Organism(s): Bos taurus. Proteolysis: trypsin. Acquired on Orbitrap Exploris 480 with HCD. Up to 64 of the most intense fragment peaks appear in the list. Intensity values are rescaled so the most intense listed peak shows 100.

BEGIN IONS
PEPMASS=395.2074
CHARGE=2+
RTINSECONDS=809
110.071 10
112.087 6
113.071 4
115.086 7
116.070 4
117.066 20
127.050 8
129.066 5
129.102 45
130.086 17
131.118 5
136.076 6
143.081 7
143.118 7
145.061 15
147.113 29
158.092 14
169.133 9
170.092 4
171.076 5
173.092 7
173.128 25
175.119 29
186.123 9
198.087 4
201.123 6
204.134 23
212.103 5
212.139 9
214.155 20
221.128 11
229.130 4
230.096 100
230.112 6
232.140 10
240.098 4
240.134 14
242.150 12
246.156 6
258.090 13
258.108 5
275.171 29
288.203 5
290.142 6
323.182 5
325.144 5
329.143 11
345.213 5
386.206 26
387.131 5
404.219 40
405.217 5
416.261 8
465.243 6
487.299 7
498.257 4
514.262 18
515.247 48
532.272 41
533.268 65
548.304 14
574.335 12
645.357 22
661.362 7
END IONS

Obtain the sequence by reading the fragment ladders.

Precursor neutral mass is 788.400 Da (m/z 395.2074, charge state 2+).

Reading the y ions from the C-terminus, with water plus a proton (19.018) as the start:
y1 147.113: +128.095 = K
y2 204.134: +57.021 = G
y3 275.171: +71.037 = A
y5 532.272: +257.101 = a gap that fits A + W, or C(+57.02) + P, or E + Q (order open)
y6 645.357: +113.085 = L/I
The last y ion falls 144.05 short of MH+, which corresponds to a gap that fits G + S (order open)

b ladder, starting at 1.007 for a proton, read from the N-terminus:
b2 145.061: +144.054 = a gap that fits G + S (order open)
b4 386.206: +241.145 = a gap that fits L/I + Q (order open)
b5 515.247: +129.041 = E
Final b -> MH+ less water: 256.15 = a gap that fits K + Q (order open)

Between the cleavages of b 386.206 and y 532.272, by the precursor mass: 128.06 = Q

So far the sequence reads [gap 144.054]LQEAGK, with masses in place of the unread parts. Mass does not tell L from I, so L stands for either.

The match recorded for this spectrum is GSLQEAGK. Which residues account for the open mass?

144.054 = GS (calculated 144.053)
Peptide mass: 788.403 Da (calculated).

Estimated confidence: very high, 99%
Fragment assignments: y(1) at 147.113; y(2) at 204.134; y(3) at 275.171; y(5) at 532.272; y(6) at 645.357; y(6)(2+) at 323.182; b(2) at 145.061; b(4) at 386.206; b(5) at 515.247; y(1)-H2O at 129.102; y(1)-NH3 at 130.086; y(2)-H2O at 186.123; y(5)-H2O at 514.262; b(2)-H2O at 127.050; b(3)-H2O at 240.134; a(2) at 117.066; internal EAG-H2O at 240.098; internal EAG at 258.108; internal QEA at 329.143